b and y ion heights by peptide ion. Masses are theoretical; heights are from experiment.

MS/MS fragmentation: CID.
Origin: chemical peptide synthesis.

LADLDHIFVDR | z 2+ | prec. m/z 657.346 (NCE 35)
- 185.13 | 1 b2
- 290.15 | 8 y2
- 300.16 | 25 b3
- 325.19 | 1 y5(2+)
- 333.17 | 1 b6(2+)
- 389.21 | 12 y3
- 393.72 | 20 y6(2+)
- 413.24 | 5 b4
- 451.23 | 10 y7(2+)
- 463.24 | 1 b8(2+)
- 507.77 | 38 y8(2+)
- 512.78 | 4 b9(2+)
- 528.27 | 14 b5
- 536.28 | 94 y4
- 565.29 | 100 y9(2+)
- 570.29 | 1 b10(2+)
- 600.80 | 59 y10(2+)
- 649.37 | 39 y5
- 665.33 | 19 b6
- 778.41 | 42 b7
- 786.43 | 72 y6
- 901.45 | 68 y7
- 925.48 | 15 b8
- 1014.54 | 15 y8
- 1024.55 | 10 b9
- 1129.56 | 18 y9
- 1139.57 | 29 b10
- 1200.60 | 2 y10

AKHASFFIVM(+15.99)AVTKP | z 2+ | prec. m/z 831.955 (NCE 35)
- 244.17 | 1 y2
- 337.20 | 1 b3
- 345.21 | 2 y3
- 381.21 | 1 y7(2+)
- 395.21 | 1 b7(2+)
- 408.24 | 2 b4
- 444.28 | 2 y4
- 495.27 | 2 b5
- 501.28 | 2 b9(2+)
- 511.29 | 2 y9(2+)
- 515.32 | 1 y5
- 610.32 | 5 b11(2+)
- 628.34 | 3 y11(2+)
- 642.34 | 8 b6
- 659.85 | 11 b12(2+)
- 662.35 | 5 y6
- 663.86 | 2 y12(2+)
- 710.38 | 21 b13(2+)
- 732.39 | 19 y13(2+)
- 761.42 | 4 y7
- 774.42 | 100 b14(2+)
- 789.40 | 6 b7
- 796.44 | 6 y14(2+)
- 874.51 | 2 y8
- 902.49 | 7 b8
- 1001.56 | 6 b9
- 1021.58 | 4 y9
- 1148.59 | 3 b10
- 1168.64 | 2 y10
- 1219.63 | 3 b11
- 1255.68 | 7 y11
- 1318.70 | 13 b12
- 1326.71 | 4 y12
- 1419.75 | 5 b13
- 1463.77 | 1 y13
- 1547.84 | 1 b14

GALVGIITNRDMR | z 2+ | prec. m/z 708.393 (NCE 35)
- 242.15 | 1 b3
- 306.16 | 46 y2
- 341.22 | 1 b4
- 396.69 | 1 y6(2+)
- 398.24 | 1 b5
- 421.19 | 1 y3
- 453.23 | 1 y7(2+)
- 498.30 | 1 b10(2+)
- 509.78 | 1 y8(2+)
- 511.32 | 1 b6
- 538.29 | 1 y9(2+)
- 577.29 | 1 y4
- 587.82 | 1 y10(2+)
- 621.34 | 1 b12(2+)
- 624.41 | 1 b7
- 644.36 | 1 y11(2+)
- 679.88 | 2 y12(2+)
- 691.33 | 3 y5
- 725.46 | 1 b8
- 792.38 | 1 y6
- 839.50 | 1 b9
- 905.46 | 1 y7
- 995.60 | 1 b10
- 1018.55 | 1 y8
- 1075.57 | 1 y9
- 1110.63 | 100 b11
- 1174.64 | 1 y10
- 1241.67 | 3 b12
- 1287.72 | 1 y11

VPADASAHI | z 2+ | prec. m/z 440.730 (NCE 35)
- 132.10 | 1 y1
- 197.13 | 5 b2
- 214.12 | 1 y4(2+)
- 268.17 | 2 b3
- 269.16 | 2 y2
- 307.15 | 1 y6(2+)
- 340.20 | 1 y3
- 342.67 | 1 y7(2+)
- 375.18 | 17 b8(2+)
- 383.19 | 4 b4
- 391.20 | 100 y8(2+)
- 427.23 | 2 y4
- 454.23 | 1 b5
- 498.27 | 4 y5
- 541.26 | 1 b6
- 612.30 | 2 b7
- 613.29 | 6 y6
- 684.33 | 17 y7
- 749.36 | 2 b8
- 781.38 | 5 y8

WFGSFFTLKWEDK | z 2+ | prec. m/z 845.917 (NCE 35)
- 262.14 | 18 y2
- 334.15 | 12 b2
- 391.18 | 16 b3
- 391.18 | 16 y3
- 409.72 | 1 y6(2+)
- 460.25 | 6 y7(2+)
- 478.21 | 6 b4
- 557.79 | 4 b9(2+)
- 577.26 | 65 y4
- 607.32 | 10 y9(2+)
- 625.28 | 13 b5
- 650.83 | 13 b10(2+)
- 650.83 | 13 y10(2+)
- 679.34 | 100 y11(2+)
- 705.36 | 44 y5
- 715.35 | 7 b11(2+)
- 752.88 | 64 y12(2+)
- 772.35 | 15 b6
- 772.86 | 15 b12(2+)
- 818.44 | 40 y6
- 873.39 | 5 b7
- 919.49 | 54 y7
- 986.48 | 15 b8
- 1066.56 | 60 y8
- 1114.57 | 16 b9
- 1213.63 | 49 y9
- 1300.65 | 31 b10
- 1300.66 | 31 y10
- 1357.68 | 99 y11
- 1429.69 | 35 b11
- 1504.75 | 3 y12
- 1544.72 | 23 b12

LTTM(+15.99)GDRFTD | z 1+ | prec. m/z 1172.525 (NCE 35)
- 382.16 | 1 y3
- 538.26 | 100 y4
- 635.27 | 3 b6
- 653.29 | 3 y5
- 710.31 | 13 y6
- 791.37 | 14 b7
- 857.35 | 5 y7
- 938.44 | 11 b8
- 958.39 | 16 y8
- 1039.49 | 66 b9
- 1059.44 | 4 y9

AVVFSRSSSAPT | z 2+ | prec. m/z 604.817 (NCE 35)
- 171.11 | 1 b2
- 217.12 | 36 y2
- 270.18 | 5 b3
- 288.16 | 7 y3
- 374.21 | 1 b7(2+)
- 375.19 | 2 y4
- 417.25 | 1 b4
- 461.24 | 1 b9(2+)
- 462.22 | 2 y5
- 470.23 | 2 y9(2+)
- 496.76 | 3 b10(2+)
- 504.28 | 2 b5
- 519.76 | 16 y10(2+)
- 545.29 | 10 b11(2+)
- 549.25 | 3 y6
- 569.30 | 1 y11(2+)
- 660.38 | 4 b6
- 705.35 | 3 y7
- 747.41 | 3 b7
- 792.38 | 7 y8
- 834.45 | 10 b8
- 921.48 | 19 b9
- 939.45 | 12 y9
- 992.52 | 100 b10
- 1038.52 | 6 y10
- 1089.57 | 1 b11
- 1137.59 | 1 y11

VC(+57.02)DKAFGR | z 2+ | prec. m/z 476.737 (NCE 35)
- 175.12 | 11 y1
- 232.14 | 11 y2
- 252.12 | 1 b4(2+)
- 260.11 | 18 b2
- 289.67 | 3 y5(2+)
- 347.19 | 5 y6(2+)
- 361.17 | 3 b6(2+)
- 375.13 | 54 b3
- 379.21 | 21 y3
- 427.20 | 100 y7(2+)
- 450.25 | 41 y4
- 503.23 | 4 b4
- 574.27 | 7 b5
- 578.34 | 29 y5
- 693.37 | 81 y6
- 721.33 | 4 b6
- 778.36 | 3 b7
- 853.40 | 6 y7

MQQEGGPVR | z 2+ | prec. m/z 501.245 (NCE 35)
- 175.12 | 7 y1
- 243.15 | 9 y5(2+)
- 260.11 | 29 b2
- 274.19 | 1 y2
- 371.24 | 11 y3
- 388.16 | 15 b3
- 428.26 | 14 y4
- 435.73 | 9 y8(2+)
- 485.28 | 41 y5
- 517.21 | 11 b4
- 574.23 | 5 b5
- 614.33 | 29 y6
- 631.25 | 4 b6
- 728.30 | 1 b7
- 742.38 | 100 y7
- 827.37 | 12 b8
- 870.44 | 7 y8

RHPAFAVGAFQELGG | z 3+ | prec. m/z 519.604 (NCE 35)
- 196.11 | 1 b3(2+)
- 231.63 | 1 b4(2+)
- 246.14 | 4 y3
- 294.17 | 1 b2
- 305.17 | 1 b5(2+)
- 340.68 | 6 b6(2+)
- 375.19 | 2 y4
- 390.22 | 17 b7(2+)
- 391.22 | 2 b3
- 418.73 | 7 b8(2+)
- 454.25 | 22 b9(2+)
- 462.26 | 1 b4
- 503.25 | 13 y5
- 527.78 | 3 b10(2+)
- 591.81 | 11 b11(2+)
- 609.33 | 1 b5
- 650.31 | 6 y6
- 656.33 | 72 b12(2+)
- 680.36 | 2 b6
- 700.85 | 1 y14(2+)
- 712.88 | 100 b13(2+)
- 721.35 | 1 y7
- 741.39 | 7 b14(2+)
- 778.37 | 5 y8
- 779.43 | 3 b7
- 836.45 | 1 b8
- 877.44 | 1 y9
- 907.49 | 1 b9
- 948.48 | 1 y10
- 1054.56 | 1 b10
- 1095.55 | 1 y11

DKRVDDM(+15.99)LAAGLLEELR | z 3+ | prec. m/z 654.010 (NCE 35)
- 209.13 | 1 y3(2+)
- 244.13 | 2 b2
- 250.15 | 1 b4(2+)
- 288.20 | 17 y2
- 307.67 | 1 b5(2+)
- 330.19 | 3 y5(2+)
- 365.18 | 3 b6(2+)
- 386.73 | 2 y6(2+)
- 400.23 | 6 b3
- 415.24 | 1 y7(2+)
- 417.25 | 17 y3
- 438.70 | 6 b7(2+)
- 450.76 | 4 y8(2+)
- 486.28 | 8 y9(2+)
- 495.24 | 22 b8(2+)
- 499.30 | 16 b4
- 530.76 | 86 b9(2+)
- 542.82 | 5 y10(2+)
- 546.29 | 63 y4
- 566.28 | 56 b10(2+)
- 594.79 | 43 b11(2+)
- 614.33 | 14 b5
- 616.34 | 34 y11(2+)
- 659.37 | 45 y5
- 707.87 | 62 b13(2+)
- 729.35 | 15 b6
- 772.39 | 51 b14(2+)
- 772.46 | 51 y6
- 829.48 | 100 y7
- 836.91 | 34 b15(2+)
- 858.95 | 7 y15(2+)
- 876.39 | 5 b7
- 893.46 | 19 b16(2+)
- 900.51 | 86 y8
- 923.00 | 1 y16(2+)
- 971.55 | 29 y9
- 989.47 | 7 b8
- 1060.51 | 5 b9
- 1084.64 | 4 y10
- 1131.55 | 2 b10
- 1188.57 | 2 b11
- 1231.67 | 1 y11
- 1301.65 | 1 b12
- 1346.70 | 1 y12
- 1414.74 | 1 b13
- 1543.78 | 1 b14